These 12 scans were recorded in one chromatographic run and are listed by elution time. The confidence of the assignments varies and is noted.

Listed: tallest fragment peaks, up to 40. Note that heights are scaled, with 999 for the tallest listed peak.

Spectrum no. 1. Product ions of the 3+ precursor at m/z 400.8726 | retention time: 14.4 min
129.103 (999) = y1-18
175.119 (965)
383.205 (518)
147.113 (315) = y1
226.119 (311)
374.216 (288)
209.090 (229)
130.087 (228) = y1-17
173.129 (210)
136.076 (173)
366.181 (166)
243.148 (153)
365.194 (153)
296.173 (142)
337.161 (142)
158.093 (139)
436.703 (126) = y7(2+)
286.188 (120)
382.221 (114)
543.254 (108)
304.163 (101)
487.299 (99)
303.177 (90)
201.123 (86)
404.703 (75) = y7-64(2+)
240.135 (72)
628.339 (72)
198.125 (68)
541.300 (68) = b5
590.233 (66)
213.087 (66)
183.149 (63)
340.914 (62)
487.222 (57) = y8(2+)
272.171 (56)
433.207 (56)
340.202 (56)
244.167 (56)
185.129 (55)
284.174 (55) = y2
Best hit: KVTPDM[Oxidation]QTHK, 90%
Theoretical neutral mass: 1199.5969 Da
Backbone bonds with an ion: 5 of 9
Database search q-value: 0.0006
Order not shown by the fragments: K1-V2, P4-D5, M6-T8

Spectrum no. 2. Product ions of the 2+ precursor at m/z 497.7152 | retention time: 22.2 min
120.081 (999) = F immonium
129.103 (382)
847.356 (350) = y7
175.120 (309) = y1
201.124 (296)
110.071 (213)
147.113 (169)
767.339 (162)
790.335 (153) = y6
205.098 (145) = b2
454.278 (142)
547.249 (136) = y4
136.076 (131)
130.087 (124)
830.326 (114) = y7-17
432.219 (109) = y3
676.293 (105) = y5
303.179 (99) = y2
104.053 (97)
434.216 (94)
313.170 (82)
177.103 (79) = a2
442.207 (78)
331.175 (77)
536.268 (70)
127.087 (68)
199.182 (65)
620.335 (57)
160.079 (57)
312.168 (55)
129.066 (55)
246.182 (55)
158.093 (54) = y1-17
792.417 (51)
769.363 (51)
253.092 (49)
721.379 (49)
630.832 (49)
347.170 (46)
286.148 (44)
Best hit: FGNEDEQR, 99%
Theoretical neutral mass: 993.4152 Da
Backbone bonds with an ion: 7 of 7
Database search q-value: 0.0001
Order not shown by the fragments: none

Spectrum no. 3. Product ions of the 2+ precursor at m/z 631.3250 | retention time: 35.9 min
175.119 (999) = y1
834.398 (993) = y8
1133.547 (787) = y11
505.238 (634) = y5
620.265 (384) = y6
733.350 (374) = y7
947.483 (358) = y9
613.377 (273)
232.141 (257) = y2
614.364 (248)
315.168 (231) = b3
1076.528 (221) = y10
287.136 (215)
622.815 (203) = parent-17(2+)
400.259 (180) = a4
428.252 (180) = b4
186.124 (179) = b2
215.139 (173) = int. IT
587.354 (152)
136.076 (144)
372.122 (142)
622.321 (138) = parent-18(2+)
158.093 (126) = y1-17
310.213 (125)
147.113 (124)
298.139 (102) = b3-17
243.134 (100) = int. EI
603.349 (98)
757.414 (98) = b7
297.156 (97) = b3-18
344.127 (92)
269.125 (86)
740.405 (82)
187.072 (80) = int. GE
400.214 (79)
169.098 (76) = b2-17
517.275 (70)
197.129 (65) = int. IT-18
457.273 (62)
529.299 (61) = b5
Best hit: KGEITIDGSEGR, 99%
Theoretical neutral mass: 1260.6310 Da
Backbone bonds with an ion: 9 of 11
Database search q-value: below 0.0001
Order not shown by the fragments: G8-E10

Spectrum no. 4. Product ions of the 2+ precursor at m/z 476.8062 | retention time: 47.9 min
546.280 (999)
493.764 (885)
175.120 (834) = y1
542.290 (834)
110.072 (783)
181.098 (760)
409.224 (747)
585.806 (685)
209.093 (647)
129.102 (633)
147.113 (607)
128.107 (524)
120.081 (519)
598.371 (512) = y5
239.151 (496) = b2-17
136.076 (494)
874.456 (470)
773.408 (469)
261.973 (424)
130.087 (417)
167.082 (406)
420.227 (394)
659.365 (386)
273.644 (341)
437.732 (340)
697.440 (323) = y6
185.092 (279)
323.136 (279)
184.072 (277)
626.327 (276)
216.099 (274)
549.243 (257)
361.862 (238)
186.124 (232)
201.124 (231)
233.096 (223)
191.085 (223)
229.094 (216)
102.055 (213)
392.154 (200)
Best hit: VRVPIVNR, 90%
Theoretical neutral mass: 951.5978 Da
Backbone bonds with an ion: 3 of 7
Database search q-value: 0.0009
Order not shown by the fragments: V1-R2, P4-N7
Likely interfering peptide: EPNNVTNLHSFR/3 at m/z 476.57, with 546.28 is y4, 659.37 is y5, 773.41 is y6, 874.46 is y7

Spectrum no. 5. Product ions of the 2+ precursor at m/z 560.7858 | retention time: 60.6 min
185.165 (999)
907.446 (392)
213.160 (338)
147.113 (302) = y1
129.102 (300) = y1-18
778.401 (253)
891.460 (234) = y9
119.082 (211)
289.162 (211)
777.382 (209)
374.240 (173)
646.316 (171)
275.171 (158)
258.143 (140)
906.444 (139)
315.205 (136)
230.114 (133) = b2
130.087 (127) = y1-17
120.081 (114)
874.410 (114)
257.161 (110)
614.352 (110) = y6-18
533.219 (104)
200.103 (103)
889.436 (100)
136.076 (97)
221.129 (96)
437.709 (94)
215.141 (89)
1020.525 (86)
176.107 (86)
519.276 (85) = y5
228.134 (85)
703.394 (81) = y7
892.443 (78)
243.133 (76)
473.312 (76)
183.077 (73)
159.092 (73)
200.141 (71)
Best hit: TQGMALSLGDK, 90%
Theoretical neutral mass: 1119.5594 Da
Backbone bonds with an ion: 4 of 10
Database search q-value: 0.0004
Order not shown by the fragments: T1-Q2, G3-M4, A5-L6, S7-D10

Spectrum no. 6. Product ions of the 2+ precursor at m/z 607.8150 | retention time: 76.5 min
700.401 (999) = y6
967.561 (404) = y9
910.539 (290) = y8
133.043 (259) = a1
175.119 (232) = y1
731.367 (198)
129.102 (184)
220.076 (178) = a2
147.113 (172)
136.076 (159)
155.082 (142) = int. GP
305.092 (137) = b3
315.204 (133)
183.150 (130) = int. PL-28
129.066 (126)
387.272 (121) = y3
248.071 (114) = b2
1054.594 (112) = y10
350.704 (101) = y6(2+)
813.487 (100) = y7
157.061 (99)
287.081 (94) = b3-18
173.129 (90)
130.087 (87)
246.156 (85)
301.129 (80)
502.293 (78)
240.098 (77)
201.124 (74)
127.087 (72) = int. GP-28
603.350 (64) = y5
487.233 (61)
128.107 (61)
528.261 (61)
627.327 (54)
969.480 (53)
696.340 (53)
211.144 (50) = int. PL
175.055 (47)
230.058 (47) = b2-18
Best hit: C[Carbamidomethyl]SGPLPTDVLR, 99%
Theoretical neutral mass: 1213.6125 Da
Backbone bonds with an ion: 8 of 10
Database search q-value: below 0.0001
Order not shown by the fragments: T7-D8, V9-L10

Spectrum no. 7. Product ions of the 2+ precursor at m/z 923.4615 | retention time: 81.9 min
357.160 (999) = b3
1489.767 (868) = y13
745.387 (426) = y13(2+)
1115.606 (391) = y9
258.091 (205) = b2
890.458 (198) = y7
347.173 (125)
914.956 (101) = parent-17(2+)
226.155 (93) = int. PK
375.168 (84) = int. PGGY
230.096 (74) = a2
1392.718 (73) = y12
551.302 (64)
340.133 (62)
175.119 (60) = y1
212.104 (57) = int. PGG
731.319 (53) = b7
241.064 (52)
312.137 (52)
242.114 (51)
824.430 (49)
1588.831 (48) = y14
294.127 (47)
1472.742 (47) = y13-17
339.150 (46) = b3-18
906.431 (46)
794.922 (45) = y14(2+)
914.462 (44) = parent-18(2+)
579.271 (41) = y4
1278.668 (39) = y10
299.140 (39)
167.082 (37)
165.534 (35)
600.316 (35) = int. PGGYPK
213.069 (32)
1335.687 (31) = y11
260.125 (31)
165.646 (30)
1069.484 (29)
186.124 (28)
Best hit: C[Carbamidomethyl]PVPGGYPKPTISWMR, 99%
Theoretical neutral mass: 1844.9066 Da
Backbone bonds with an ion: 9 of 15
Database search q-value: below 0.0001
Order not shown by the fragments: C1-P2, P8-K9, P10-I12, S13-M15

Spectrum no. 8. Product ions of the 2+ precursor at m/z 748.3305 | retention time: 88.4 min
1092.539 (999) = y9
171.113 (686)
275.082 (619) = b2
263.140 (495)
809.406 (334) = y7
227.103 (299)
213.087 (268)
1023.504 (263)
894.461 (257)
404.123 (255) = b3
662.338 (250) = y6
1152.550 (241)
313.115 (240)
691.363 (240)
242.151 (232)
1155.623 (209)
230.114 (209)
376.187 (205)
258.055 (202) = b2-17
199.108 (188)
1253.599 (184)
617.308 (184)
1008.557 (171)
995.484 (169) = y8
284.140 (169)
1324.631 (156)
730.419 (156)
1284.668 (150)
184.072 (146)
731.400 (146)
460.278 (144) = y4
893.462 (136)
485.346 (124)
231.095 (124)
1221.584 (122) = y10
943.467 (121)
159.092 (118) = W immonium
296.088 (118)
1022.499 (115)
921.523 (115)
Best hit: NC[Carbamidomethyl]EPWFSDALEK, 99%
Theoretical neutral mass: 1494.6449 Da
Backbone bonds with an ion: 6 of 11
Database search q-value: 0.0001
Order not shown by the fragments: N1-C2, S7-D8, A9-K12

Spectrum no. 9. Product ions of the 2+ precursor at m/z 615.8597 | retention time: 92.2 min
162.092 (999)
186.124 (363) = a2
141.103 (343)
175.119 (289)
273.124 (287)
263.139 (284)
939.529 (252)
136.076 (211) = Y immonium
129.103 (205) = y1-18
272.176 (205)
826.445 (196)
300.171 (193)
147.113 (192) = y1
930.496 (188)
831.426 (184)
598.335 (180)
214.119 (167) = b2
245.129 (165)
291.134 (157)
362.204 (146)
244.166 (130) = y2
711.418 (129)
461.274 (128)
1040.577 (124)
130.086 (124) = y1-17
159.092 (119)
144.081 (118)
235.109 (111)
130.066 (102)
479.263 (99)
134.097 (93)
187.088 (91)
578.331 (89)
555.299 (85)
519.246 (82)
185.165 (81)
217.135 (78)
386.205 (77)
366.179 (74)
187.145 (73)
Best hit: NVLVADYVLPK, 90%
Theoretical neutral mass: 1229.7020 Da
Backbone bonds with an ion: 3 of 10
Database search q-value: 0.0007
Order not shown by the fragments: N1-V2, L3-L9

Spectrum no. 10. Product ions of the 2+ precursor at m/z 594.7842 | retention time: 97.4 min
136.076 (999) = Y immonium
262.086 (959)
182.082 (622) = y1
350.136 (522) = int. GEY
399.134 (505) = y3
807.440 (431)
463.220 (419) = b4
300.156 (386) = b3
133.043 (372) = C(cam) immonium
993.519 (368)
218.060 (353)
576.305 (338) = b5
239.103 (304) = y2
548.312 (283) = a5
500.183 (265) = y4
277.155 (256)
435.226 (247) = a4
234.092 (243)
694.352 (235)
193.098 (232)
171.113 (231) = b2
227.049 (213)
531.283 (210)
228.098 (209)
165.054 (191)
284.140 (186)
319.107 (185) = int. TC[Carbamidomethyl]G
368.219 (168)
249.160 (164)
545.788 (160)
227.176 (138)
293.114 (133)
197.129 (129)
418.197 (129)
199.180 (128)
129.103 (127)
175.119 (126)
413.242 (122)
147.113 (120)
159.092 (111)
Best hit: LGEYLITC[Carbamidomethyl]GY, 99%
Theoretical neutral mass: 1187.5533 Da
Backbone bonds with an ion: 8 of 9
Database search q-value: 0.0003
Order not shown by the fragments: L1-G2

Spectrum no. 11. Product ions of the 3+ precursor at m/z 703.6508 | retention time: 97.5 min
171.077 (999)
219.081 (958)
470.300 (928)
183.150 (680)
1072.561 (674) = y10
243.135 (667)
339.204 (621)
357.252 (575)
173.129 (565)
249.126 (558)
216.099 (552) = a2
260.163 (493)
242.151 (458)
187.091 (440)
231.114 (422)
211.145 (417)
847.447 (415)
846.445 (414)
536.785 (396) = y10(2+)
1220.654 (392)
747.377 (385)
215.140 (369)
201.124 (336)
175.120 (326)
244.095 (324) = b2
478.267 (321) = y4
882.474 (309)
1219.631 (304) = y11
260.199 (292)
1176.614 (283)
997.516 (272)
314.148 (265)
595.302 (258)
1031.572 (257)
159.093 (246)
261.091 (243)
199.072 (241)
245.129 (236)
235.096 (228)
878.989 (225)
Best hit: NEDGDMEVFPAFHAAPFSK, 60%

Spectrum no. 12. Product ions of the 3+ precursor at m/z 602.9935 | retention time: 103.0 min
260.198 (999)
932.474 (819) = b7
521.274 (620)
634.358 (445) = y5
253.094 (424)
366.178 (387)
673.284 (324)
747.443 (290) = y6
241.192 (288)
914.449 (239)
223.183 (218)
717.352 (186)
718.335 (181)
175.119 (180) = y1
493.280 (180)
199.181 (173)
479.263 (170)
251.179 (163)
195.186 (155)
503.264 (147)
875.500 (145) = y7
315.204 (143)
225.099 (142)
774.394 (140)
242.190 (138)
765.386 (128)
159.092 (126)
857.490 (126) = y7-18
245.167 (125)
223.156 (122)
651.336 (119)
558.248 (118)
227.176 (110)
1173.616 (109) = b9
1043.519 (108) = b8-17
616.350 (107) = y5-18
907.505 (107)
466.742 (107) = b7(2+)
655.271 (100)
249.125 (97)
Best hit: FYKPHMKQLTEKTR, 90%
Theoretical neutral mass: 1805.9611 Da
Backbone bonds with an ion: 4 of 13
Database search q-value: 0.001
Order not shown by the fragments: F1-K7, T10-T13

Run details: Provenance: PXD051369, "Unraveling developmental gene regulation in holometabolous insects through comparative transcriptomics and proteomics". The sample was sourced from Bombyx mori. Experimental condition: material: whole animal; time: pupa, day 3 post-pupation; stage: pupa. The protein sample was treated with trypsin for digestion. Spectra were acquired by HCD fragmentation; the instrument was Orbitrap Exploris 480.